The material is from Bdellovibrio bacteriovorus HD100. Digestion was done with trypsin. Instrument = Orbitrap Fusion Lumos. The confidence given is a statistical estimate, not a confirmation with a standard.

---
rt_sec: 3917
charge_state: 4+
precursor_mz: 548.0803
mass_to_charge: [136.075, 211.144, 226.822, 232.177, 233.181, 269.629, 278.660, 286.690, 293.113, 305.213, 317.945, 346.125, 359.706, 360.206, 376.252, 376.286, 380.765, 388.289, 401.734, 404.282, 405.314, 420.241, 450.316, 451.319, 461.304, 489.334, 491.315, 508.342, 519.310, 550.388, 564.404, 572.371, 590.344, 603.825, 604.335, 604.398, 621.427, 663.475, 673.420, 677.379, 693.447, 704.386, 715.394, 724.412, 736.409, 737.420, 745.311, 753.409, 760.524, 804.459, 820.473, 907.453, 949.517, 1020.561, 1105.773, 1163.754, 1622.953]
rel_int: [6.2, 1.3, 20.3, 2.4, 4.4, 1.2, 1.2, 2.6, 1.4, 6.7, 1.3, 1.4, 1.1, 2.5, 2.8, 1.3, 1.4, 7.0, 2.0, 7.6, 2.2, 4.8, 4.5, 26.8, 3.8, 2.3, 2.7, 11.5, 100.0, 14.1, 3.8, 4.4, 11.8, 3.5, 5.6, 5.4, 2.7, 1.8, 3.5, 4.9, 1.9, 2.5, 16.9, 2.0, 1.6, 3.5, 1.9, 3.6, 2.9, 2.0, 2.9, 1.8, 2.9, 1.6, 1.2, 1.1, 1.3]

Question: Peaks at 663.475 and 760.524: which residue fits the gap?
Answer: Peak-to-peak difference 97.049; matches proline (P), residue mass 97.053.

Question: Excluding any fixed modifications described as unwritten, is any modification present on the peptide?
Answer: Yes, the peptide is modified: a TMTpro tag on the N-terminus, a TMTpro tag on K6 and a TMTpro tag on K11.

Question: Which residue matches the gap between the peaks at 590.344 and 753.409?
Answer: The distance between the peaks is 163.065, which fits the residue mass of tyrosine (Y), 163.063.

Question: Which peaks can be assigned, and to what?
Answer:
451.319,y1 +K(+304.21)
550.388,y2 +V
663.475,y3 +L
760.524,y4 +P
380.765,y4²⁺
420.241,b1 +(+304.21)-D
590.344,b3 +IG
753.409,b4 +Y
715.394,b7²⁺ +EK(+304.21)D
677.379,internal-EK(+304.21)D
136.075,Imm-Y
305.213,tag ion

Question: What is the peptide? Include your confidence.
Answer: (+304.21)-DIGYEK(+304.21)DPLVK(+304.21) (confidence 0.99)
Likely co-fragmented peptide: (+304.21)-SVLSEEALGK(+304.21) (3+, m/z 547.66): b2 491.315, y2 508.342, b3 604.398, y3 621.427, b5 820.473, b6 949.517